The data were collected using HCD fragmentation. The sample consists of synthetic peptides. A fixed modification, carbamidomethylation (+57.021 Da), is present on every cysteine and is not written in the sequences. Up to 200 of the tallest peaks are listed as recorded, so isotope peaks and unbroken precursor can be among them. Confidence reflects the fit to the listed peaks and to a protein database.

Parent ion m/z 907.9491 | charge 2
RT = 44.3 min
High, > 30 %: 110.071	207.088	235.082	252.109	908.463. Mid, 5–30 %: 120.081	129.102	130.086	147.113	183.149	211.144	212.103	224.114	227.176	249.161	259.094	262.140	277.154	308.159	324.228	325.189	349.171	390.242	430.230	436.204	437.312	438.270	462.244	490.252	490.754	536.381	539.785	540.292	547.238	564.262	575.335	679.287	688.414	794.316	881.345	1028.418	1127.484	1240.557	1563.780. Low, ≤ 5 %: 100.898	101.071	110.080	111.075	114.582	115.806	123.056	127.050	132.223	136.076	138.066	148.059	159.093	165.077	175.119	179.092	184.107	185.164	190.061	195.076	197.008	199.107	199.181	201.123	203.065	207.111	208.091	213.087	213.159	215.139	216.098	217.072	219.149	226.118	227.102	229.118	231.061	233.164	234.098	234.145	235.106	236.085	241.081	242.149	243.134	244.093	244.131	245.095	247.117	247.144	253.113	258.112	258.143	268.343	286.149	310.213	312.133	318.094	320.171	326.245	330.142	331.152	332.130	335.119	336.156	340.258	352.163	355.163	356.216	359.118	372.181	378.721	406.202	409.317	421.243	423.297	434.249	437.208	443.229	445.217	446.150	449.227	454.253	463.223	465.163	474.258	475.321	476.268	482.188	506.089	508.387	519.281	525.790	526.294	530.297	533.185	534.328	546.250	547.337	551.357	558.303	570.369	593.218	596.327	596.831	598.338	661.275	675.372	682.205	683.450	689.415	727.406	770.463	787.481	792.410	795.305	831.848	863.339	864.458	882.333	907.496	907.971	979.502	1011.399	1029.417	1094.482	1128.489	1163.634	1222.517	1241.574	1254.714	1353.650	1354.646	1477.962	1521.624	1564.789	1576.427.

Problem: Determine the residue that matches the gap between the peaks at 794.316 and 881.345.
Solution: The gap amounts to 87.029; the matching residue is serine (S) at residue mass 87.032.

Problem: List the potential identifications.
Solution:
1. HNPLLIVFSDDQSSDK [0.99]

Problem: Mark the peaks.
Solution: 101.07 Q immonium, 110.07 H immonium, 111.08 H immonium iso1, 120.08 F immonium, 129.10 y1-18, 130.09 y1-17, 147.11 y1, 183.15 int(PL-28), 184.11 int(NP-28), 185.16 int(IV-28), 199.18 int(LL-28), 203.07 int(SD), 207.11 int(FS-28), 211.14 int(PL), 212.10 int(NP), 213.16 int(IV), 216.10 int(QS), 219.15 int(VF-28), 224.11 a2, 227.18 int(LL), 231.06 int(DD), 234.10 b2-18, 235.08 b2-17, 235.11 int(FS), 236.09 b2-17 iso1, 244.09 int(DQ), 244.13 y2-18, 247.14 int(VF), 252.11 b2, 253.11 b2 iso1, 262.14 y2, 318.09 int(SDD), 324.23 int(PLL), 325.19 int(NPL), 326.25 int(LIV), 331.15 b3-18, 332.13 b3-17, 340.26 int(LLI), 349.17 y3, 359.12 int(DDQ), 434.25 a4, 436.20 y4, 437.21 y4 iso1, 437.31 int(PLLI), 438.27 int(NPLL), 445.22 b4-17, 446.15 int(SDDQ), 462.24 b4, 465.16 int(FSDD), 536.38 int(PLLIV), 546.25 y5-18, 547.24 y5-17, 547.34 a5, 558.30 b5-17, 564.26 y5, 575.34 b5, 661.28 y6-18, 679.29 y6, 683.45 int(PLLIVF), 688.41 b6, 689.42 b6 iso1, 770.46 b7-17, 787.48 b7, 794.32 y7, 863.34 y8-18, 881.35 y8, 1011.40 y9-17, 1028.42 y9, 1029.42 y9 iso1, 1127.48 y10, 1128.49 y10 iso1, 1240.56 y11, 1353.65 y12, 1354.65 y12 iso1, 1563.78 y14, 1564.79 y14 iso1

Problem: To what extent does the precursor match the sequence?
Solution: The m/z calculates to 907.9496, so the error is -0.5 ppm.